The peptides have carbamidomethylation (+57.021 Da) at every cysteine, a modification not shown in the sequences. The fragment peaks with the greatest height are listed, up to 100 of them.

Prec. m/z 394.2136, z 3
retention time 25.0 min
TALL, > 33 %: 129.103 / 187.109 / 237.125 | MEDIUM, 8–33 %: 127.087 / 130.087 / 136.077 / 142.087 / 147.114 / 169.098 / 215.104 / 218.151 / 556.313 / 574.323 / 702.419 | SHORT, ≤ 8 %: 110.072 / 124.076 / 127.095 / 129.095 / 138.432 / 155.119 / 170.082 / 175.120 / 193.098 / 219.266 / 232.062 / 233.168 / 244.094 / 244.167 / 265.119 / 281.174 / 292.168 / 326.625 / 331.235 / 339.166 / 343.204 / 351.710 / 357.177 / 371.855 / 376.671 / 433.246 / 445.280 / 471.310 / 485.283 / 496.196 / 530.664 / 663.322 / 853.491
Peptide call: N[Deamidated]VTYKENIAK, 0.99
Molecular formula: C52H85N13O18
Share of listed intensity explained: 78%
Bonds covered: 8 of 9
Protein match: Sodium-dependent phosphate transport protein 2B (SLC34A2, O95436)
Position in protein: 340-349
Taxon: Homo sapiens
Measured neutral mass: 1179.619 Da
Stretches of unproven order: N1-V2
Peak annotations: y1-H2O (129.103), y1-NH3 (130.087), Imm-Y (136.077), y1 (147.114), a2 (187.109), b2 (215.104), y2 (218.151), internal-TY-CO (237.125), internal-EN (244.094), internal-TY (265.119), internal-YK (292.168), y3 (331.235), internal-ENI-H2O (339.166), y6^2 (351.710), internal-ENI (357.177), y7^2 (433.246), y4 (445.280), y5-H2O (556.313), y5 (574.323), y6 (702.419)

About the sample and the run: The sample derives from Homo sapiens. Proteolysis: trypsin. The peptide ions were fragmented by HCD.